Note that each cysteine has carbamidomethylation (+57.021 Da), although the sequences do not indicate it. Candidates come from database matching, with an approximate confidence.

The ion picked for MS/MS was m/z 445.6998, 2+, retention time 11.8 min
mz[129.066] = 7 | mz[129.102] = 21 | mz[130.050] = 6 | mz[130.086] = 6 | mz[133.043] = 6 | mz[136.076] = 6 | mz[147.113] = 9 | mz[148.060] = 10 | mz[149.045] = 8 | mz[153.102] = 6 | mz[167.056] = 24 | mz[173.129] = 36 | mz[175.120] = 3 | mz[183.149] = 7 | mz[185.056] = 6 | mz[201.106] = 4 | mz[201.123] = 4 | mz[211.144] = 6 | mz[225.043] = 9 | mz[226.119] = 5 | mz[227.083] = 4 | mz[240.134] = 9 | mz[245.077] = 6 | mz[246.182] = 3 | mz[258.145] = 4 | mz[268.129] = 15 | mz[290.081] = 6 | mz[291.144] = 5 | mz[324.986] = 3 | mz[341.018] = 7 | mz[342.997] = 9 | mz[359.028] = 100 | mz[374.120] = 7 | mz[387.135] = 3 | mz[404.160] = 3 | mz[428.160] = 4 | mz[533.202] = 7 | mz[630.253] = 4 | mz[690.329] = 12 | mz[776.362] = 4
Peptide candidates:
  DKCEPLE (confidence 0.60)
Neutral mass: 889.385 Da
Labelled peaks:
- 130.050: y1-H2O
- 133.043: C(cam) immonium
- 148.060: y1
- 226.119: b2-H2O
- 387.135: b3-NH3
- 404.160: b3
- 533.202: b4
- 630.253: b5

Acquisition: The sample under study is from Homo sapiens. Experimental condition: material: serum; clinical group: HLA-conferred type 1 diabetes risk. Protease: trypsin. Instrument used: Q Exactive HF. Fragmentation used: HCD.